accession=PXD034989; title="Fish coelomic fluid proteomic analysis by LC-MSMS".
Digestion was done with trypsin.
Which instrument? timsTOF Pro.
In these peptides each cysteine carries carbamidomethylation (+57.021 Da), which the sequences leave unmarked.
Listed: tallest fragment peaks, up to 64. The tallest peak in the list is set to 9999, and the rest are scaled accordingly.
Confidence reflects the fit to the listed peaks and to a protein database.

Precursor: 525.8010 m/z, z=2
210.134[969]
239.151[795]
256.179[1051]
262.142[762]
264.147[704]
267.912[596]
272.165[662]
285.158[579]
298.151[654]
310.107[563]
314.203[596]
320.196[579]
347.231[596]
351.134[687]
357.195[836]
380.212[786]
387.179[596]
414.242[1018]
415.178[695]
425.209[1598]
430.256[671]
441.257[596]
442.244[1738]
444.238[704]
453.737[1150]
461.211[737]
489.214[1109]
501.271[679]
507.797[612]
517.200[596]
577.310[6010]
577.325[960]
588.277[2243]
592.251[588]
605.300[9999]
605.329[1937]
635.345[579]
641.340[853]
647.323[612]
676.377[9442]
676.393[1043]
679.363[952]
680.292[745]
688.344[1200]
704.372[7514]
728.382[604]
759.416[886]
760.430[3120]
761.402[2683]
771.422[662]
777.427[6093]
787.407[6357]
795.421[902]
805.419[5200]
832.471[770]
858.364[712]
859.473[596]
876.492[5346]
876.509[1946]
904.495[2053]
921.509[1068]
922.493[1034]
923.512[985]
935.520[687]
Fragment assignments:
b2-NH3	239.15
b2	256.18
y3	347.23
b4-NH3	425.21
b4	442.24
b8-NH3++	444.24
a5	577.31
b5-NH3	588.28
b5	605.30
a6	676.38
b6	704.37
y7-H2O	777.43
b7-H2O	787.41
y7	795.42
b7	805.42
a8	876.49
b8	904.50
Hits:
* VRGEYVTVK | 99%
PTMs: none; Formula: C47H79N13O14; Calculated mass: 1049.5869 Da; Error: +0.5 ppm; Matched intensity: 61%; Bonds covered: 6 of 8; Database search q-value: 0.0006; From protein: Carboxylic ester hydrolase (ces3, A0A8C9ZGY3); Position in protein: 37-45; Observed mass: 1049.587 Da